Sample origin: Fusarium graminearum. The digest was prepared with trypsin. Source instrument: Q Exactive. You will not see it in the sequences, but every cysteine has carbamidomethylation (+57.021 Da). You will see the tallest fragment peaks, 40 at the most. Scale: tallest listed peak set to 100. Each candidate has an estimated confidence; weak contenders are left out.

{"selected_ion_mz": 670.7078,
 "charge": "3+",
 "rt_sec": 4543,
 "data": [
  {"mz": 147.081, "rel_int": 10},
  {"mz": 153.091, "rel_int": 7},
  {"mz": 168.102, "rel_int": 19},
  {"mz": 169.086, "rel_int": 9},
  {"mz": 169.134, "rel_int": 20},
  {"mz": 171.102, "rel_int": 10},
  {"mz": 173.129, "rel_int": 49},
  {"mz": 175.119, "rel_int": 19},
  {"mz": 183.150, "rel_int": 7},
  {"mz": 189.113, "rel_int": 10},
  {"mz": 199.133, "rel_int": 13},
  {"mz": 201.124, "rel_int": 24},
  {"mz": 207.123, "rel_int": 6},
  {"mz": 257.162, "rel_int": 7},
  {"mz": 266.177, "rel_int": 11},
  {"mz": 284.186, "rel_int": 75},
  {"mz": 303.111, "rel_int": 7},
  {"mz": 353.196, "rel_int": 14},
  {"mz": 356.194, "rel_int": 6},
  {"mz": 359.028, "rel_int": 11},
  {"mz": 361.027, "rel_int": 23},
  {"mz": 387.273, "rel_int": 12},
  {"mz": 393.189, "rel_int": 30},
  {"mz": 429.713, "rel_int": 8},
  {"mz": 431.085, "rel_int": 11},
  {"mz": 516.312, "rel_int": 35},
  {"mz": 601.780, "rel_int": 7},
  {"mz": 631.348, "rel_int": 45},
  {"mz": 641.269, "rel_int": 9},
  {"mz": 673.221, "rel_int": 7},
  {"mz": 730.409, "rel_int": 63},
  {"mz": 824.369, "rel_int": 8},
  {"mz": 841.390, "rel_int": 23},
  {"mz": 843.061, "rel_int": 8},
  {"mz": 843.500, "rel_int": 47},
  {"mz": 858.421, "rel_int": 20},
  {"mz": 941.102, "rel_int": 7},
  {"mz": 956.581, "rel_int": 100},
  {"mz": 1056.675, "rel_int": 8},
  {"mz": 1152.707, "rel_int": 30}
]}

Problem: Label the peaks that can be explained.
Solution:
173.129 a2
175.119 y1
201.124 b2
257.162 y2-17
303.111 internal MGN
356.194 internal NIQ
387.273 y3
516.312 y4
631.348 y5
730.409 y6
841.390 b8-17
843.500 y7
858.421 b8
956.581 y8
1152.707 y10

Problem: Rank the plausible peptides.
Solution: SLMGNIQNPVLIVDELVR (prob. 99%)

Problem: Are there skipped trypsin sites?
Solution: No missed cleavages.

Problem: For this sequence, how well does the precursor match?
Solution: Computed m/z 670.7066, giving +1.8 ppm error.

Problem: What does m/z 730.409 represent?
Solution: m/z 730.409 is due to y6, that is, the last 6 residues (VDELVR), charge 1+.

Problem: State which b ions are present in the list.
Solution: b2 and b8.